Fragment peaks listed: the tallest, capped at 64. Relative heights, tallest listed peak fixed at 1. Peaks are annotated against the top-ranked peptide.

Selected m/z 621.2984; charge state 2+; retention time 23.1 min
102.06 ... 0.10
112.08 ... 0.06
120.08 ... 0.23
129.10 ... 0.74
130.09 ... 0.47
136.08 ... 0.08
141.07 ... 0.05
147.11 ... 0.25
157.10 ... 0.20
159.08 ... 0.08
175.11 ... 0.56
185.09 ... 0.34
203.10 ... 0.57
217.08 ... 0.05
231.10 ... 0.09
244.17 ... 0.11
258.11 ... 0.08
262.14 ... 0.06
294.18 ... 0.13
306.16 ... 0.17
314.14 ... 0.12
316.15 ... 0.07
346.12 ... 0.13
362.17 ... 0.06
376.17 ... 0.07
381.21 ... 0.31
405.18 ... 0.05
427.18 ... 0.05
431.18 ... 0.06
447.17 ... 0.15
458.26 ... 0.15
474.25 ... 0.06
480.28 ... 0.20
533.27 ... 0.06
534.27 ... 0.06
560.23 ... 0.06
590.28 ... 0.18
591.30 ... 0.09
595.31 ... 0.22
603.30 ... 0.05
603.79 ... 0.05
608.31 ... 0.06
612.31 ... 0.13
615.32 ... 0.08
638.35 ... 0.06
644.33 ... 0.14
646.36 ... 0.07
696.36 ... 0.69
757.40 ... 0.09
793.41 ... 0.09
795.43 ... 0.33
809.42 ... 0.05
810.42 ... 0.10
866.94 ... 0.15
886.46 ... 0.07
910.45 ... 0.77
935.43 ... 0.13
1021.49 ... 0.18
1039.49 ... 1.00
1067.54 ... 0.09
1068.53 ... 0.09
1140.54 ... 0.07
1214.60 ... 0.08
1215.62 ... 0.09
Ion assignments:
147.11  y1 +K
294.18  y2 +F
381.21  y3 +S
480.28  y4 +V
595.31  y5 +D
696.36  y6 +T
795.43  y7 +V
910.45  y8 +D
1039.49  y9 +E
1140.54  y10 +T
203.10  b2 +TT
447.17  b4 +ED
129.10  y1-18
130.09  y1-17
1021.49  y9-18
185.09  b2-18
314.14  b3-18
175.11  a2
217.08  internal TD
231.10  internal TE
316.15  internal DVT
346.12  internal TED
431.18  internal DVTD
102.06  imm E
120.08  imm F
Peptide call: TTEDVTDVSFK
Certainty: confident, 99%
Modifications: none
Calculated mass: 1240.5823 Da
Error: -0.1 ppm
Intensity explained: 69%
Backbone bonds with an ion: 10 of 10
Source protein: Cytochrome c oxidase accessory protein CcoG (Celly_2053, F0REA0)
Species: Cellulophaga lytica
Precursor neutral mass: 1240.582 Da
Residues whose order the peaks leave open: none

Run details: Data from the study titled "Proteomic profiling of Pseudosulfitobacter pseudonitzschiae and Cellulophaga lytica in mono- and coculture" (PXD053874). Species in the dataset: Cellulophaga lytica and Pseudosulfitobacter pseudonitzschiae. Conditions of this sample: material: cells from agar colonies; medium: RMAR agar (1.2% agar). Peptides were generated by digestion with trypsin. Mass spectrometer Orbitrap Exploris 480, fragmentation HCD.